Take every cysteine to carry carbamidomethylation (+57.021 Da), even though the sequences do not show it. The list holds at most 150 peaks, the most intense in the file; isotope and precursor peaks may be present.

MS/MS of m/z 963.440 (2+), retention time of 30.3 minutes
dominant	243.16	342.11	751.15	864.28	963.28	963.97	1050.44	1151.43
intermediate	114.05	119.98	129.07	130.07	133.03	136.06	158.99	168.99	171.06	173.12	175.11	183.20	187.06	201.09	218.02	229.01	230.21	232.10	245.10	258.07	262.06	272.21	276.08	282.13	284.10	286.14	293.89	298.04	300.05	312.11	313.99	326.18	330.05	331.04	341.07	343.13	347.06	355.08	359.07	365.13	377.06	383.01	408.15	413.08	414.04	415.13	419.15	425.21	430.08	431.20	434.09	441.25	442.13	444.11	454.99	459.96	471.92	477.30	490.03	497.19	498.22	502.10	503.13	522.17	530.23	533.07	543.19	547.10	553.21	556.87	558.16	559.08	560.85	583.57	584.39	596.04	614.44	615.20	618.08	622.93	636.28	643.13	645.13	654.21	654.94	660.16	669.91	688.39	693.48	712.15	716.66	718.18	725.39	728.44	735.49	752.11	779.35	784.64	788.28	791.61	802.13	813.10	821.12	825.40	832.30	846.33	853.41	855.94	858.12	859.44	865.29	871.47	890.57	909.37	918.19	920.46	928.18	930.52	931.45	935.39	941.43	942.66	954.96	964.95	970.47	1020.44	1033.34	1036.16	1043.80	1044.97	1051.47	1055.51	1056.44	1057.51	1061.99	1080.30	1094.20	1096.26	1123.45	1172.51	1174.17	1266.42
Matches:
  VACDTLDTWIDTTAMGR (prob. 90%)
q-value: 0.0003
From protein: Dynein heavy chain, cytoplasmic (Dhc64C, P37276)
Position in protein: 4198-4214
Species: Drosophila melanogaster
Neutral mass: 1924.865 Da
Stretches of unproven order: V1-A2, C3-T5, A14-M15
What each peak is: 158.99 = immonium W; 171.06 = b2; 175.11 = y1; 232.10 = y2; 434.09 = y4; 547.10 = b5; 636.28 = y6; 660.16 = b6; 751.15 = y7; 752.11 = y7 iso1; 864.28 = y8; 865.29 = y8 iso1; 1050.44 = y9; 1051.47 = y9 iso1; 1151.43 = y10; 1266.42 = y11

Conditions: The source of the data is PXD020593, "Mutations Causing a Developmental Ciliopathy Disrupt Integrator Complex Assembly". Species in the dataset: Drosophila melanogaster and Homo sapiens. The proteins had been digested by trypsin. MS instrument: Orbitrap Fusion. Expect fragment mass errors of up to 0.5 m/z.